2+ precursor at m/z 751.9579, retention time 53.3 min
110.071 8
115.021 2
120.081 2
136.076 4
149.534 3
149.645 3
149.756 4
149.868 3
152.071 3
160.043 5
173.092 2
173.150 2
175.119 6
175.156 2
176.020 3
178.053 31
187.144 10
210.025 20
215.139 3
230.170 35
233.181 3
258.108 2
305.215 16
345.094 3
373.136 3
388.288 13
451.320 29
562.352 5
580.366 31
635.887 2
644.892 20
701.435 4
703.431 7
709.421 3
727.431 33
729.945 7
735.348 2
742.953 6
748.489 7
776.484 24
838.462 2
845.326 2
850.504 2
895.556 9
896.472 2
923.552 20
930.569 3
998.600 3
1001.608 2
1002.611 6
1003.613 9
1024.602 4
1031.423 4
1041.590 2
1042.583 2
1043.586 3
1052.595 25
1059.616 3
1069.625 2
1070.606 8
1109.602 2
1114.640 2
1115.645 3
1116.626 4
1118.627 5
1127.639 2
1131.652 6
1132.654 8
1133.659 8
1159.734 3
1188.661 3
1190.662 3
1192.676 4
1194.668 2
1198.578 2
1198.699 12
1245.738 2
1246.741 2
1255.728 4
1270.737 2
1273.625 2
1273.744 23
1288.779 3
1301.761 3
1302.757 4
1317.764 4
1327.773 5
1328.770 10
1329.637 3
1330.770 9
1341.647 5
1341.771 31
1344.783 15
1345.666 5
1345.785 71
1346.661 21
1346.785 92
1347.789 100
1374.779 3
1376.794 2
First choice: TIEK[+304.2071]FEK[+304.2071]
Reliability: confident
Alternative assignments: nothing close
PTMs: a TMTpro tag on K4 and a TMTpro tag on K7 | Molecular formula: C57[13C]14H117N11[15N]4O19 | Theoretical neutral mass: 1501.9001 Da | Intensity explained: 27% | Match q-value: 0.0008 | Precursor neutral mass: 1501.901 Da | Order not fixed by the main ion series: none
Annotated peaks: 120.081 = immonium F; 187.144 = a2; 215.139 = b2; 305.215 = whole tag; 451.320 = y1; 562.352 = y2-H2O; 580.366 = y2; 635.887 = y5-H2O++; 644.892 = y5++; 701.435 = y6++; 709.421 = y3-H2O; 727.431 = y3; 742.953 = prec-H2O++; 748.489 = a4; 776.484 = b4; 838.462 = internal EK[+304.2071]FE; 895.556 = a5; 923.552 = b5; 1024.602 = a6; 1052.595 = b6; 1159.734 = y4; 1288.779 = y5

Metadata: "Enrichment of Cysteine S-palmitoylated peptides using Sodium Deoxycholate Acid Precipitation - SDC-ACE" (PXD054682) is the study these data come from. Species in the dataset: Acyrthosiphon pisum and Mus musculus. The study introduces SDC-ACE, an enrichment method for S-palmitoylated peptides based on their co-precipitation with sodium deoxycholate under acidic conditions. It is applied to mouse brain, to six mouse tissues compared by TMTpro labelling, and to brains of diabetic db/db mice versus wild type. The sample: material: tissue membrane protein fraction (pooled TMT mix of six tissues); tmt channels: kidney, heart, brain, liver, brown adipose tissue, white adipose tissue (2 replicates each), tissue mixture; extract: SDC-ACE enriched de-palmitoylated peptides; method: TMTpro labelling, high pH RP fractionation, Orbitrap Exploris 480, HCD; fraction: high pH fraction 04. The digesting enzyme was trypsin. The data were collected using HCD fragmentation.